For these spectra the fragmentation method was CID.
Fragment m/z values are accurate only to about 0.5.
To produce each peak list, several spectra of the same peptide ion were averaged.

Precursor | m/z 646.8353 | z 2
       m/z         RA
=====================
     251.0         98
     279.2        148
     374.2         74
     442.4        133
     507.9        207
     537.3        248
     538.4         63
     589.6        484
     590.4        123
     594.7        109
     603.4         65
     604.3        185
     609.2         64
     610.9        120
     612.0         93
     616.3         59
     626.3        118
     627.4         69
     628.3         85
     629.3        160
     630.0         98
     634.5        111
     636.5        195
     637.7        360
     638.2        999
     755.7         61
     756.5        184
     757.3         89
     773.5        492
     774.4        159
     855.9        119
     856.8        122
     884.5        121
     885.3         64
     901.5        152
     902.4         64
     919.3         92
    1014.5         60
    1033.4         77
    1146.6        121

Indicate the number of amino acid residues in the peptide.
10 residues.

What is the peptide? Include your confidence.
DYLQHVYNLK, confident

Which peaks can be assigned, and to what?
638.2 -> parent-H2O²⁺, 773.5 -> y6, 589.6 -> y9²⁺, 537.3 -> y4, 507.9 -> y8²⁺, 636.5 -> y5, 756.5 -> b6 or y6-NH3, 774.4 -> y6 isotope, 901.5 -> y7 or b7-H2O, 279.2 -> b2, 884.5 -> y7-NH3, 1146.6 -> b9, 1033.4 -> b8, 374.2 -> b3-H2O, 538.4 -> y4 isotope, 1014.5 -> y8

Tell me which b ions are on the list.
b2, b8 and b9.